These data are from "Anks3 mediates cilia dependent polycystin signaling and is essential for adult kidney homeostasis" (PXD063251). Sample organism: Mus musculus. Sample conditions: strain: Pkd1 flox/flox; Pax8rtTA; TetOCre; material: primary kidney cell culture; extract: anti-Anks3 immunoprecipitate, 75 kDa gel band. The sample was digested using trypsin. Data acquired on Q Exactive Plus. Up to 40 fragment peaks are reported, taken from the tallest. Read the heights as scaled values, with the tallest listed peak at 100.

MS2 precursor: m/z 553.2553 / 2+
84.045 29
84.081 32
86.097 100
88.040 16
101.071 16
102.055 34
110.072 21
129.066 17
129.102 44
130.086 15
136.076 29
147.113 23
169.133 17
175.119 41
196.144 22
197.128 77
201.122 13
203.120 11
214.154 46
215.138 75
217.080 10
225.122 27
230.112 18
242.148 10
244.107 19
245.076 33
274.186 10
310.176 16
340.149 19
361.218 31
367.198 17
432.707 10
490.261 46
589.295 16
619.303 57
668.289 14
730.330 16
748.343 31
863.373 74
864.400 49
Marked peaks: imm(E-H2O) = 84.045, imm(L/I) = 86.097, imm(D) = 88.040, a1+ = 102.055, y1+ = 175.119, a2+ = 215.138, int(ES) = 217.080, b2-H2O+ = 225.122, int(DE) = 245.076, y2+ = 274.186, b3-H2O+ = 340.149, y3+ = 361.218, y4+ = 490.261, y5+ = 619.303, y6-H2O+ = 730.330, y6+ = 748.343, y7+ = 863.373
Potential peptides: {"ELDEEESVR": "99%"}
Elemental formula: C44H72N12O21 | Calculated monoisotopic mass: 1104.4935 Da | Precursor mass error: +2.3 ppm | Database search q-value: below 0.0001 | Protein match: KIF-binding protein (Kifbp, Q6ZPU9) | Precursor neutral mass: 1104.496 Da | Order not shown by the fragments: E1-L2